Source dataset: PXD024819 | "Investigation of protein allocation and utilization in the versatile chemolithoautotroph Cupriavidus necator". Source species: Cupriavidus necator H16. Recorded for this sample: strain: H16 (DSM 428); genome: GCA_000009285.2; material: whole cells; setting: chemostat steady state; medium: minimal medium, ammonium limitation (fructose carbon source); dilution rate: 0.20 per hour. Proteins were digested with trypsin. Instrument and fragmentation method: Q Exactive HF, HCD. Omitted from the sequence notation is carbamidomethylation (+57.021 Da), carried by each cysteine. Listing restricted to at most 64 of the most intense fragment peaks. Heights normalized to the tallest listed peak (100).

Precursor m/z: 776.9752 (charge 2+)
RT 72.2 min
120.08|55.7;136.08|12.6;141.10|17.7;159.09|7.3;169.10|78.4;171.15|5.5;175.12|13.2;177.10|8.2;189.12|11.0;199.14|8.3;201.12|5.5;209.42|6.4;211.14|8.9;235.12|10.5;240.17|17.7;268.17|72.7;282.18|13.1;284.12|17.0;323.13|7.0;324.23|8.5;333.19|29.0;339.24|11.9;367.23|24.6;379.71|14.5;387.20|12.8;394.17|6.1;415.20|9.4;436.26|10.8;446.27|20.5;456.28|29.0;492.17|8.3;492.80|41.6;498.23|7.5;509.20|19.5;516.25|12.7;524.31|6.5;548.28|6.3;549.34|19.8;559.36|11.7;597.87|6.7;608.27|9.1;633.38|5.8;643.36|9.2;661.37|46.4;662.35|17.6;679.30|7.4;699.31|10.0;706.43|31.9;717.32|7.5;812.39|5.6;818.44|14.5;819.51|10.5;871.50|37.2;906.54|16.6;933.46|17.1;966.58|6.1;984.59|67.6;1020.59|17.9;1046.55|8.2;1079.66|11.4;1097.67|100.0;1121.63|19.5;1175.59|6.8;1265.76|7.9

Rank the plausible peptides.
HPAELIPLLLPAVVA
Certainty: 99%

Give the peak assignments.
1097.67  b10
268.17  int PAV
984.59  b9
661.37  b6
492.80  b9²⁺
871.50  b8
456.28  y5
367.23  int PAVV
549.34  b10²⁺
379.71  b7²⁺
282.18  int LPA
1079.66  b10-H2O
189.12  y2
436.26  b8²⁺
235.12  b2
643.36  b6-H2O
324.23  int LIP
1265.76  b12
597.87  b11²⁺
524.31  int PAELI
548.28  b5
966.58  b9-H2O
633.38  a6

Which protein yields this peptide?
Phosphoglycolate phosphatase (gph, Q0KDI8), residues 210 to 224.